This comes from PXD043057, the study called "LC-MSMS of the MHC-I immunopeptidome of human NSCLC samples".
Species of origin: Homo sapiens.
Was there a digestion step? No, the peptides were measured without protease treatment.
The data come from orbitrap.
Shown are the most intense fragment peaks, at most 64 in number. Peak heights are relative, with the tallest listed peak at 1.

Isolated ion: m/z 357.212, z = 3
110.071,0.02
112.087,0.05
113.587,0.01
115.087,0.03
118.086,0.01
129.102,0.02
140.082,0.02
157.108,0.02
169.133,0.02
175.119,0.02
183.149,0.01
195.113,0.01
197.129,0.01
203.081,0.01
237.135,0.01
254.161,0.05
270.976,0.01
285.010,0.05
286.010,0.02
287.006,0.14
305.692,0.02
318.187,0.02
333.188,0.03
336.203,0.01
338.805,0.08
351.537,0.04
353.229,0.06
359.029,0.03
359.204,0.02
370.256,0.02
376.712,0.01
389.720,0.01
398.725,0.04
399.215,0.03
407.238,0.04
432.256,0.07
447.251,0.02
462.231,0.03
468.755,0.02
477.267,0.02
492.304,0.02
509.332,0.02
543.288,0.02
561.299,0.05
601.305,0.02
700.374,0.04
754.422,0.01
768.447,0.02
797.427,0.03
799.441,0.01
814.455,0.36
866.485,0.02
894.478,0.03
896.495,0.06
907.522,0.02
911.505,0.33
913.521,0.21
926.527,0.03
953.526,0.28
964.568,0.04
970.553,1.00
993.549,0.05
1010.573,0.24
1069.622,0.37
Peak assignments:
| m/z | ion |
|---|---|
| 112.087 | R-NH3 immonium |
| 118.086 | y1 |
| 237.135 | b2-NH3 |
| 254.161 | b2 |
| 336.203 | b3-NH3 |
| 351.537 | parent-NH3^3 |
| 353.229 | b3 |
| 359.204 | y6^2 |
| 389.720 | b7-H2O^2 |
| 398.725 | b7^2 |
| 432.256 | y4 |
| 492.304 | b4-NH3 |
| 509.332 | b4 |
| 543.288 | y5-H2O |
| 561.299 | y5 |
| 700.374 | y6-NH3 |
| 799.441 | y7-NH3 |
| 896.495 | y8-NH3 |
| 913.521 | y8 |
| 1069.622 | parent |
ID: RPVREGTRV [firm]
Modified residues: none
Elemental formula: C44H80N18O13
Monoisotopic mass: 1068.6152 Da
Intensity explained: 27%
Bonds covered: 7 of 8
Stretches of unproven order: G6-T7